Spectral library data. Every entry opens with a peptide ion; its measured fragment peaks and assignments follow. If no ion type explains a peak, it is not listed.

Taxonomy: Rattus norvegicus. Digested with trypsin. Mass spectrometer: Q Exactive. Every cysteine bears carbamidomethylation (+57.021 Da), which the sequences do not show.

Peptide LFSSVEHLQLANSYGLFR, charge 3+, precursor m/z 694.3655
- 120.0813 [999] (imm(F))
- 136.0761 [166] (imm(Y))
- 175.1179 [163] (y1)
- 233.1628 [777] (a2)
- 261.1598 [252] (b2)
- 267.1093 [99] (internal EH)
- 492.2870 [163] (y4)
- 655.3561 [119] (y5)
- 709.8799 [71] (y12++)
- 742.3767 [149] (y6)
- 856.4323 [234] (y7)
- 910.9786 [113] (y16++)
- 911.4780 [150] (y16++ iso1)
- 927.4749 [276] (y8)
- 1040.5459 [182] (y9)
- 1151.5968 [61] (y10-NH3)
- 1168.6139 [290] (y10)
- 1281.6857 [188] (y11)
P(correct): 99%

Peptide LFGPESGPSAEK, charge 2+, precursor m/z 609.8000
- 120.0806 [923] (imm(F))
- 127.0867 [213] (internal GP-CO)
- 129.1028 [398] (y1-H2O)
- 130.0866 [166] (y1-NH3)
- 147.1132 [318] (y1)
- 155.0814 [252] (internal GP)
- 233.1637 [975] (a2)
- 258.1444 [109] (y2-H2O)
- 261.1616 [249] (b2)
- 451.2186 [332] (y9++)
- 531.2802 [225] (y5)
- 588.2948 [325] (y6)
- 675.3304 [708] (y7)
- 786.3646 [142] (y8-H2O)
- 804.3635 [288] (y8)
- 901.4336 [262] (y9)
- 958.4326 [999] (y10)
- 1105.5327 [142] (y11)
P(correct): 99%

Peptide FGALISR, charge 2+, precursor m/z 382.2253
- 120.0803 [999] (imm(F))
- 157.1330 [93] (internal AL-CO)
- 158.0942 [75] (y1-NH3)
- 173.1279 [150] (internal IS-CO)
- 175.1181 [213] (y1)
- 177.1024 [107] (a2)
- 185.1289 [60] (internal AL)
- 201.1248 [45] (internal IS)
- 205.0982 [275] (b2)
- 242.1493 [73] (internal GAL)
- 245.1254 [68] (y2-NH3)
- 262.1513 [87] (y2)
- 276.1331 [89] (b3)
- 375.2361 [190] (y3)
- 488.3207 [171] (y4)
- 559.3533 [194] (y5)
- 616.3727 [507] (y6)
P(correct): 99%

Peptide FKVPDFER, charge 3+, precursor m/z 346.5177
- 120.0814 [999] (imm(F))
- 158.0920 [44] (y1-NH3)
- 175.1180 [298] (y1)
- 213.0876 [97] (internal PD)
- 228.1710 [47] (internal KV)
- 276.1720 [223] (b2)
- 286.1486 [89] (y2-H2O)
- 287.1317 [64] (y2-NH3)
- 304.1587 [294] (y2)
- 312.1540 [34] (internal VPD)
- 332.1589 [42] (y5++)
- 357.2303 [83] (b3-H2O)
- 358.2071 [30] (b3-NH3)
- 375.2367 [309] (b3)
- 434.2006 [30] (y3-NH3)
- 440.2474 [32] (internal KVPD)
- 451.2260 [434] (y3)
- 548.2407 [38] (y4-H2O)
- 566.2574 [194] (y4)
- 645.2982 [64] (y5-H2O)
- 663.3044 [283] (y5)
P(correct): 98%

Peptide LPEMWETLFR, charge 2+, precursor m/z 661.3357
- 120.0804 [999] (imm(F))
- 159.0910 [295] (imm(W))
- 175.1185 [314] (y1)
- 183.1498 [286] (a2)
- 197.1295 [87] (internal TL-H2O)
- 199.1083 [296] (internal PE-CO)
- 211.1452 [228] (b2)
- 215.1393 [88] (internal TL)
- 227.1028 [530] (internal PE)
- 233.1669 [166] (internal LF-CO)
- 261.1608 [107] (internal LF)
- 340.1877 [101] (b3)
- 358.1431 [206] (internal PEM)
- 536.3225 [194] (y4)
- 665.3536 [311] (y5)
- 851.4403 [426] (y6)
- 982.4877 [470] (y7)
- 1111.5250 [484] (y8)
- 1208.5764 [90] (y9)
P(correct): 99%